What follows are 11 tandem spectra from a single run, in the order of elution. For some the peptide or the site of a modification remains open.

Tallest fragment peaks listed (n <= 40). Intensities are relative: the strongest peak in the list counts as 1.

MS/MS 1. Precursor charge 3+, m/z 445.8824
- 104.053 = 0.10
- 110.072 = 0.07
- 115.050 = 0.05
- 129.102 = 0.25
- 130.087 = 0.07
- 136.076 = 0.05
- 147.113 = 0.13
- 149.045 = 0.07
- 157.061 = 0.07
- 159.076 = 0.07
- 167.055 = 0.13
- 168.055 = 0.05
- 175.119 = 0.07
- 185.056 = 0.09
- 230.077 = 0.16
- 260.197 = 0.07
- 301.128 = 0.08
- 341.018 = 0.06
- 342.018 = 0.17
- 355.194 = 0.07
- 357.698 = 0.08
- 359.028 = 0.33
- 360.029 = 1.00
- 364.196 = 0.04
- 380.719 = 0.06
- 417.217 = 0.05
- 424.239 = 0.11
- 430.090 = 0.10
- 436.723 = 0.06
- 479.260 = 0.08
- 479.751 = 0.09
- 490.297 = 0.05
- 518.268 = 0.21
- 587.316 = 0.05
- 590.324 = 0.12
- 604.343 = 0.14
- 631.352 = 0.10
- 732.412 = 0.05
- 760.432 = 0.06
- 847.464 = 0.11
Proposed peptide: NN[Deamidated]MQSGVNNTKK
Probability correct: 0.60
Close rivals: N[Deamidated]NMQSGVNNTKK - 0.35
Assigned peaks, assuming the first:
104.05	Imm-M
129.10	y1-H2O
130.09	y1-NH3
147.11	y1
230.08	b2
380.72	y7++
424.24	y8++
479.26	y9-H2O++
479.75	y9-NH3++
490.30	y4
587.32	y5-NH3
604.34	y5
760.43	y7
847.46	y8

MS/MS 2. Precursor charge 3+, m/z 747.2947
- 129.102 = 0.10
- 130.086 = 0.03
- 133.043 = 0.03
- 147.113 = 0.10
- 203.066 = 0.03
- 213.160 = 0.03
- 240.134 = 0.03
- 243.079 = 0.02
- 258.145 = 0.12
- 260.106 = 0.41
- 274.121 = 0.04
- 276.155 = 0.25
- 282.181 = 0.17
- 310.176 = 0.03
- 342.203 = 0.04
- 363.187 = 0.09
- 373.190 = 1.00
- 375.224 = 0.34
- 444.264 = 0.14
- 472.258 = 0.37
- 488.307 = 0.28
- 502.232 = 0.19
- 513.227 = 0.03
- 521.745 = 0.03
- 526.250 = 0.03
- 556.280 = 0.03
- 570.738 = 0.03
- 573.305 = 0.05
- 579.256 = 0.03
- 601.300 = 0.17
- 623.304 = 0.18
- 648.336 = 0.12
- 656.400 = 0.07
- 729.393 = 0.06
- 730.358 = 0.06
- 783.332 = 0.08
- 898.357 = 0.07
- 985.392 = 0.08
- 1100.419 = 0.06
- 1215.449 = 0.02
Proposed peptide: KKGSLDS[Phospho]DNDDSDC[Carbamidomethyl]PYSEK
Probability correct: 0.50
Close rivals: KKGS[Phospho]LDSDNDDSDC[Carbamidomethyl]PYSEK - 0.45
Assigned peaks, assuming the first:
129.10	b2++
130.09	y1-NH3
133.04	Imm-C(cam)
147.11	y1
258.15	y2-H2O
276.16	y2
363.19	y3
521.75	b10-H3PO4++
526.25	y4
579.26	b11-H3PO4++
623.30	y5
783.33	y6
898.36	y7
985.39	y8
1100.42	y9
1215.45	y10

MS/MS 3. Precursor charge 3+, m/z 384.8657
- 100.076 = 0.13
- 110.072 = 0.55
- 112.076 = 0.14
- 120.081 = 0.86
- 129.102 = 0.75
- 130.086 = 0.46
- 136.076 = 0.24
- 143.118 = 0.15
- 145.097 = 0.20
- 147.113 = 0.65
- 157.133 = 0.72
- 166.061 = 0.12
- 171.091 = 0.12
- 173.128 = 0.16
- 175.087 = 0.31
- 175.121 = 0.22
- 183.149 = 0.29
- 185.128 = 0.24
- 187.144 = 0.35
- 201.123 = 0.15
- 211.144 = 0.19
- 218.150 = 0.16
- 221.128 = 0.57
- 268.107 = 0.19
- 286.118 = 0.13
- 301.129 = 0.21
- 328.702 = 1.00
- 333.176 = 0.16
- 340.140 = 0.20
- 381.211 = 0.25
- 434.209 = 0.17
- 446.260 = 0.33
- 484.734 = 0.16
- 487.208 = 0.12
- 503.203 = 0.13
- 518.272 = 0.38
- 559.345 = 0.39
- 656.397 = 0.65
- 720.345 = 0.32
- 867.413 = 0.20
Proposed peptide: LATFW[Oxidation]HYAK
Probability correct: 0.75
Assigned peaks:
110.07	Imm-H
120.08	Imm-F
129.10	y1-H2O
130.09	y1-NH3
136.08	Imm-Y
147.11	y1
157.13	a2
185.13	b2
201.12	y2-NH3
218.15	y2
301.13	int. HY
340.14	int. W[Oxidation]H
381.21	y3
434.21	y6++
484.73	y7++
487.21	int. FW[Oxidation]H
503.20	int. W[Oxidation]HY
518.27	y4
720.35	y5
867.41	y6

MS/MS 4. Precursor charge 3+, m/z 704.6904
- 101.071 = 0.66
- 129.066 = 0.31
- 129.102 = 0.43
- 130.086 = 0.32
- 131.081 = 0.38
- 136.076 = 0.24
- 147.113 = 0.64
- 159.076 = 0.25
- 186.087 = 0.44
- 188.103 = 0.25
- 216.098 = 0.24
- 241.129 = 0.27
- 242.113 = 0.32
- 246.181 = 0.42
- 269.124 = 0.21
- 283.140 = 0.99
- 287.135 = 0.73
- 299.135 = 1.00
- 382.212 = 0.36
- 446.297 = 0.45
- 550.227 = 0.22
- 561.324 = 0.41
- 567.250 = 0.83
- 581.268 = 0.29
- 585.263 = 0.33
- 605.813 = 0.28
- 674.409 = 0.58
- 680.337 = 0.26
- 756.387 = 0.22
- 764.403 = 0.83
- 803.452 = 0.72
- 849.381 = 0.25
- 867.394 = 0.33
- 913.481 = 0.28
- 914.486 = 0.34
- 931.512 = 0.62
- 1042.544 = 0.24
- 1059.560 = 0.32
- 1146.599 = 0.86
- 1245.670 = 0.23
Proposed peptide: GAGTP[Oxidation]GQPGQVSQQELDTVVK
Probability correct: 0.70
Assigned peaks:
101.07	a2
129.07	b2
129.10	y1-H2O
130.09	y1-NH3
131.08	int. GT-CO
147.11	y1
159.08	int. GT
186.09	b3
188.10	int. SQ-CO
216.10	int. SQ
246.18	y2
269.12	b4-H2O
283.14	int. GQP
287.14	b4
299.14	int. P[Oxidation]GQ
446.30	y4
561.32	y5
567.25	b7-H2O
581.27	int. P[Oxidation]GQPGQ
585.26	b7
674.41	y6
764.40	y14++
803.45	y7
849.38	b10-H2O
867.39	b10
914.49	y8-NH3
931.51	y8
1042.54	y9-NH3
1059.56	y9
1146.60	y10
1245.67	y11

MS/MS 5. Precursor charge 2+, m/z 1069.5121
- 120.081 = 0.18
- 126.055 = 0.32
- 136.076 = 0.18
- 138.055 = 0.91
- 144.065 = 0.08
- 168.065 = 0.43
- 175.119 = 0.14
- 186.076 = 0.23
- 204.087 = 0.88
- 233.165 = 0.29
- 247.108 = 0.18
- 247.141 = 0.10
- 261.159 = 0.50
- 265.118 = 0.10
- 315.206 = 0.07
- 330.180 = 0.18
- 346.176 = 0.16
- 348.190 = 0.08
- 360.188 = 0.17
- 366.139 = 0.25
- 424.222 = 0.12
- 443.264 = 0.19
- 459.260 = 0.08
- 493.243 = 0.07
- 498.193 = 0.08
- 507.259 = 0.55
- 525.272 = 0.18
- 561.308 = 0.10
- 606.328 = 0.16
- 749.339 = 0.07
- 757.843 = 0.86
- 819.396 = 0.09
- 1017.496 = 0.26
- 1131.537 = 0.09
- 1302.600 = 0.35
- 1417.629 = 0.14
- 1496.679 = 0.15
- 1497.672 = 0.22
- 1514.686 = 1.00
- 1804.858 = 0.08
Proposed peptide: FLYTVPN[Deamidated]GNNPTGNSLTGDR
Probability correct: 0.98
Assigned peaks:
120.08	Imm-F
136.08	Imm-Y
175.12	y1
233.17	a2
247.11	int. YT-H2O
261.16	b2
265.12	int. YT
424.22	b3
498.19	int. PN[Deamidated]GNN
507.26	b4-H2O
525.27	b4
606.33	b5-H2O
749.34	y15-NH3++
757.84	y15++
819.40	y8
1017.50	y10
1131.54	y11
1302.60	y13
1417.63	y14
1496.68	y15-H2O
1497.67	y15-NH3
1514.69	y15

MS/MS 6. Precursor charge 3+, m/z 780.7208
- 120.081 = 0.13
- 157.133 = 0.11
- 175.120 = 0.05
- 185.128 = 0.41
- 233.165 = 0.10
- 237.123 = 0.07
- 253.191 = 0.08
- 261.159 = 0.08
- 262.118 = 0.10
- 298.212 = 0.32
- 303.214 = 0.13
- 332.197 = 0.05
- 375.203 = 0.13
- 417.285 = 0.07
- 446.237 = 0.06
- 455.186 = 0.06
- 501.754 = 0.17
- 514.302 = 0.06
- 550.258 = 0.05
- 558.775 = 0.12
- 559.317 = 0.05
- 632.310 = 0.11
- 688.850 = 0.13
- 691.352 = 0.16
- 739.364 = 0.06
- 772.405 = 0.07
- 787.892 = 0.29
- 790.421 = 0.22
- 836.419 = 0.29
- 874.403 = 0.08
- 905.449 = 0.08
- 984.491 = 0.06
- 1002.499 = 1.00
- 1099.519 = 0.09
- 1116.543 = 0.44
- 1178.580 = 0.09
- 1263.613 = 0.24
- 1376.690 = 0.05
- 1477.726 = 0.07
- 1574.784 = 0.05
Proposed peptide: DGPNALTPPPTTPEWVK[Carbamidomethyl]FC[Carbamidomethyl]R
Probability correct: 0.30
Close rivals: DGPNALTPPPTTPE[Carbamidomethyl]WVKFC[Carbamidomethyl]R - 0.05
Assigned peaks, assuming the first:
120.08	Imm-F
175.12	y1
455.19	b5
550.26	b6-H2O
739.36	y11++
787.89	y12++
836.42	y13++
1178.58	y8
1477.73	y11
1574.78	y12

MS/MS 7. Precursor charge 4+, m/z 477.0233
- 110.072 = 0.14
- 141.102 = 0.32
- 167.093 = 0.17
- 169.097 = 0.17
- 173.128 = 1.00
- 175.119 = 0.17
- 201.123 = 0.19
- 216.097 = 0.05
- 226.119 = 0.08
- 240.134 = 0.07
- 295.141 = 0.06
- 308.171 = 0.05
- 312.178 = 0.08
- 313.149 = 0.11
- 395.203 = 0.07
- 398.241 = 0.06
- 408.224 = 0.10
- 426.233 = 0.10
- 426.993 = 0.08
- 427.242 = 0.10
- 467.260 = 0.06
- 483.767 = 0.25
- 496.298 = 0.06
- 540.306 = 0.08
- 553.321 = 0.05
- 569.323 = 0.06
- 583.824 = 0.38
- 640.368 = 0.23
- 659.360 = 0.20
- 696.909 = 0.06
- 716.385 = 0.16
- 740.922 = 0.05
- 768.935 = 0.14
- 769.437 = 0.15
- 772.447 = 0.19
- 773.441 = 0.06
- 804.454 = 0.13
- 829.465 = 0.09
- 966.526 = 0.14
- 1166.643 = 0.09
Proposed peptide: unknown

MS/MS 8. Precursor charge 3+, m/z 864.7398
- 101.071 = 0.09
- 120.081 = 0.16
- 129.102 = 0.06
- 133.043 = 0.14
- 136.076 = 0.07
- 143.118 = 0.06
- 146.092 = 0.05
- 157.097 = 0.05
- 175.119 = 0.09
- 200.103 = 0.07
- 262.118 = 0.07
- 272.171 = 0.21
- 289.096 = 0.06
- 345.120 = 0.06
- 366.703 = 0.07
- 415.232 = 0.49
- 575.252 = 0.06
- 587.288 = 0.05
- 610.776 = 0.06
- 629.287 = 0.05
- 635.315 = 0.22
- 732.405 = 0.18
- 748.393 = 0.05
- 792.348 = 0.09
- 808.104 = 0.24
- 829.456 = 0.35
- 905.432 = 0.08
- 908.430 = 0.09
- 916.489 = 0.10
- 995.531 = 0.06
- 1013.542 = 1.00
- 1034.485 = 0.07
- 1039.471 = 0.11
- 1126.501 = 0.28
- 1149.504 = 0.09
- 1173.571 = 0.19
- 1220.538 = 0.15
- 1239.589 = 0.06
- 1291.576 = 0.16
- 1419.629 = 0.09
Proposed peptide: GIFC[Propionamide]HYLEDAAQC[Carbamidomethyl]PSPPSYIPR
Probability correct: 0.70
Assigned peaks:
101.07	Imm-Q
120.08	Imm-F
133.04	Imm-C(cam)
136.08	Imm-Y
143.12	a2
175.12	y1
200.10	int. AQ
272.17	y2
289.10	int. QC[Carbamidomethyl]
345.12	int. C[Carbamidomethyl]PS
366.70	y6++
415.23	y7++
575.25	b9++
587.29	y10++
610.78	b10++
629.29	b5
732.41	y6
792.35	b6
829.46	y7
905.43	b7
916.49	y8
995.53	y9-H2O
1013.54	y9
1149.50	b9
1173.57	y10
1220.54	b10
1291.58	b11
1419.63	b12

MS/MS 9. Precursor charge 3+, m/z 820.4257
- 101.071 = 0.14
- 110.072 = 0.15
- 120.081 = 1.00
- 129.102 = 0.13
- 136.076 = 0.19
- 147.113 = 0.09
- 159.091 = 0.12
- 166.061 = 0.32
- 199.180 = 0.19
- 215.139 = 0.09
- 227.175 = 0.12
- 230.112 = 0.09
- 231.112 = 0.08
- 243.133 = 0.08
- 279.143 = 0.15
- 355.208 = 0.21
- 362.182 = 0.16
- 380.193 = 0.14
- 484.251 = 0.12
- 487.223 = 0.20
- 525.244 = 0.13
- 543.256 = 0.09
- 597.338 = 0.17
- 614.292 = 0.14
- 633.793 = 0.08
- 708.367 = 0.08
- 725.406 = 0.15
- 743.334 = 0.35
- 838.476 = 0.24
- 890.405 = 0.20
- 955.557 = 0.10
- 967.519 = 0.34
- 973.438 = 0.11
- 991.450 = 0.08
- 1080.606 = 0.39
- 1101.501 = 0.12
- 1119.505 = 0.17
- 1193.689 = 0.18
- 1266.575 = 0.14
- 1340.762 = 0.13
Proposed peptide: [Formyl]-HLTYAEFTQFLLEIQLEHAK
Probability correct: 0.85
Assigned peaks:
101.07	Imm-Q
110.07	Imm-H
120.08	Imm-F
129.10	y1-H2O
136.08	Imm-Y
147.11	y1
166.06	b1
199.18	int. LL-CO
215.14	int. LT
227.18	int. LL
230.11	int. TQ
243.13	int. LE
279.14	b2
355.21	y3
362.18	b3-H2O
380.19	b3
484.25	y4
487.22	b8-H2O++
525.24	b4-H2O
543.26	b4
597.34	y5
614.29	b5
633.79	b10++
708.37	y6-NH3
743.33	b6
838.48	y7
890.41	b7
967.52	y8
973.44	b8-H2O
991.45	b8
1080.61	y9
1101.50	b9-H2O
1119.51	b9
1193.69	y10
1266.58	b10
1340.76	y11

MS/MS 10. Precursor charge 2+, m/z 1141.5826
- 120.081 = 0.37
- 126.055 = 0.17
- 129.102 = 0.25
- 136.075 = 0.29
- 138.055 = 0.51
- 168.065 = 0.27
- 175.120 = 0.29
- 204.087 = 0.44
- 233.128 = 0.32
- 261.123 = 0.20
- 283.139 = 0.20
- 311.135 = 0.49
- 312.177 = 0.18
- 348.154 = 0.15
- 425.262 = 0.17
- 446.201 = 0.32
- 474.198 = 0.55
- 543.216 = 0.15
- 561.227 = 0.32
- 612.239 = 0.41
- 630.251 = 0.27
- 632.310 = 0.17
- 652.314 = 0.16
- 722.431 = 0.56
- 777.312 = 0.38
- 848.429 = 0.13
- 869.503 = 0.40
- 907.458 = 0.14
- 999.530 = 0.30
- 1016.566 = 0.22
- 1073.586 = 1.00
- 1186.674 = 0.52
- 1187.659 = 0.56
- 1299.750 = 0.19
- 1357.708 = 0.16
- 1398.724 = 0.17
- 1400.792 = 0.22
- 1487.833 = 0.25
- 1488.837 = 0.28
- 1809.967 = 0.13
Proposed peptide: [Formyl]-ANPYSSFSTLLGFFPSIIHR
Probability correct: 0.90
Assigned peaks:
120.08	Imm-F
136.08	Imm-Y
175.12	y1
233.13	int. PY-CO
261.12	int. PY
283.14	a3
311.14	b3
312.18	y2
348.15	int. PYS
425.26	y3
446.20	a4
474.20	b4
543.22	b5-H2O
561.23	b5
630.25	b6-H2O
722.43	y6
777.31	b7-H2O
869.50	y7
999.53	y8-NH3
1016.57	y8
1073.59	y9
1186.67	y10
1299.75	y11
1400.79	y12
1487.83	y13
1488.84	y13 isotope

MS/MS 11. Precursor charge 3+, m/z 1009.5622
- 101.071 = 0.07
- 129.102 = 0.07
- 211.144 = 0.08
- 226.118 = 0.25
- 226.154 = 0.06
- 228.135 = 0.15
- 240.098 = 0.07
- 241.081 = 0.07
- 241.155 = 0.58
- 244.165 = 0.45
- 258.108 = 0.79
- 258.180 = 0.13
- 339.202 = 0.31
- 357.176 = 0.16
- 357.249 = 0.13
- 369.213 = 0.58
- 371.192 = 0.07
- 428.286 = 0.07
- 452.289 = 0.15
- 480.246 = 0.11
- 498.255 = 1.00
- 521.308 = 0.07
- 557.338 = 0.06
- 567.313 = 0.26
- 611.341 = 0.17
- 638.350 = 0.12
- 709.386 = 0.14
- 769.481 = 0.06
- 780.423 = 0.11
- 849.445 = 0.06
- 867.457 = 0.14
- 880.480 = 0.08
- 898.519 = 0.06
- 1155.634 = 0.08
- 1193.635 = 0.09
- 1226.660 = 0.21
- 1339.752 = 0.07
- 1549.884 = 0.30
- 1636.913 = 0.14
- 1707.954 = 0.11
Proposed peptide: [Formyl]-IVQEIPQLLDAAASPLIAEQEVLEALPK
Probability correct: 0.90
Assigned peaks:
101.07	Imm-Q
129.10	y1-H2O
211.14	int. IP
226.12	int. PQ
226.15	y2-H2O
228.14	int. VQ
240.10	int. QE-H2O
241.16	b2
244.17	y2
258.11	int. QE
339.20	int. IPQ
357.18	int. VQE
357.25	y3
369.21	b3
371.19	int. QEI
428.29	y4
452.29	int. IPQL
480.25	b4-H2O
498.26	b4
567.31	int. PQLLD
611.34	b5
638.35	int. PQLLDA
769.48	y7
898.52	y8
1155.63	y10
1226.66	y11
1339.75	y12
1549.88	y14
1636.91	y15
1707.95	y16

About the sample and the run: Organism: Mus musculus. Experimental condition: genotype: wild type; material: kidney; extract: integral membrane fraction (carbonate-extracted); time: adult. Proteolytic enzyme: trypsin.